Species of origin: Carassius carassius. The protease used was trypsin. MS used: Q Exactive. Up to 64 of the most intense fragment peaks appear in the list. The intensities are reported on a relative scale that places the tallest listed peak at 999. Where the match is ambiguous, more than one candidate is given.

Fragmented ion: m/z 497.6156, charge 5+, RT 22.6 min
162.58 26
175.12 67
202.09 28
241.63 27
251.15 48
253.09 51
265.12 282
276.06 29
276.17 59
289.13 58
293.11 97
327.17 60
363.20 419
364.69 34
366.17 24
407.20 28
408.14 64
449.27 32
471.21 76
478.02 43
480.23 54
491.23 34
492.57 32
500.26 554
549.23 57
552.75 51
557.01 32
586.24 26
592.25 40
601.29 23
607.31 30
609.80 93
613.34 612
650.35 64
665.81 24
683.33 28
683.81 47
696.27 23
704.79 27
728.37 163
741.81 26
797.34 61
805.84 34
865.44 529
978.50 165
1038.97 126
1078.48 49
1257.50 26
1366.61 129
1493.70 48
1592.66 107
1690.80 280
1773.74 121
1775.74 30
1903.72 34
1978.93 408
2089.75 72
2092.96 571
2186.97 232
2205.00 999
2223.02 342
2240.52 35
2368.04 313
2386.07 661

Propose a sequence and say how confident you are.
YEDC(cam)KS(ph)KEEQELHDIHSTR 99%

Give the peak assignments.
175.12 [y1]; 241.63 [y4-18^2+]; 251.15 [int. LH]; 253.09 [int. HD]; 265.12 [a2]; 276.06 [int. DC(cam)]; 276.17 [y2]; 289.13 [int. C(cam)K]; 293.11 [b2]; 363.20 [y3]; 364.69 [y6^2+]; 366.17 [int. LHD]; 408.14 [b3]; 478.02 [prec-98^5+]; 500.26 [y4]; 586.24 [b13^3+]; 609.80 [y10-17^2+]; 613.34 [y5]; 696.27 [b5]; 704.79 [b11-98^2+]; 728.37 [y6]; 865.44 [y7]; 978.50 [y8]; 1038.97 [y16^2+]; 1493.70 [y12]; 1690.80 [y14-98]; 1773.74 [b14-98]; 1978.93 [y16-98]; 2223.02 [y18-98]

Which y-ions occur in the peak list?
y1, y2, y3, y4, y5, y6, y7, y8, y12 and y16.

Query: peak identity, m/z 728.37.
m/z: 728.37 | Ion: y6 | Description: the last 6 residues (DIHSTR), charge 1+